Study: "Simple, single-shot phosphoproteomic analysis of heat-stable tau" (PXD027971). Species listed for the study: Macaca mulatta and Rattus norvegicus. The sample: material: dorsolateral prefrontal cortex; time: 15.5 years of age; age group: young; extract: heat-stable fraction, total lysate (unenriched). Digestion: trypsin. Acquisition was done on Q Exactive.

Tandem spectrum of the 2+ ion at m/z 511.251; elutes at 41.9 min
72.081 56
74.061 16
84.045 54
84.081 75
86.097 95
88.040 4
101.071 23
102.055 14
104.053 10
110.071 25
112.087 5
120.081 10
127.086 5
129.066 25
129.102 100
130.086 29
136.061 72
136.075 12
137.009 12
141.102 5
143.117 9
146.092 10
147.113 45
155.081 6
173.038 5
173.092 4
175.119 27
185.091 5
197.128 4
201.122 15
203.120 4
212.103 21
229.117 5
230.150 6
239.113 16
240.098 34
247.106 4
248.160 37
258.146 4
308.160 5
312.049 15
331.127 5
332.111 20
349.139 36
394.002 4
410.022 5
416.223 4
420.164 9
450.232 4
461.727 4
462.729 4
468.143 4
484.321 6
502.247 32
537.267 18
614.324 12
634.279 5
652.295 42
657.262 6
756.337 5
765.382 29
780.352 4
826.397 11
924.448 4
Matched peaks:
147.113  y1 +K
248.160  y2 +T
450.232  y4 +CV
537.267  y5 +S
652.295  y6 +D
765.382  y7 +L
129.102  y1-H2O
130.086  y1-NH3
230.150  y2-H2O
634.279  y6-H2O
239.113  b2-H2O
240.098  b2-NH3
657.262  b6-H2O
756.337  b7-H2O
101.071  a1
502.247  parent-H2O 2+
72.081  imm(V)
74.061  imm(T)
84.045  imm(Q-NH3)
84.081  imm(K-NH3)
86.097  imm(L/I)
88.040  imm(D)
Peptide candidates:
  QQLDSCVTK	confident, 99%
Mods: none | Explained intensity: 61% | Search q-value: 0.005 | Precursor neutral mass: 1020.487 Da | Order taken from the database: C6-V7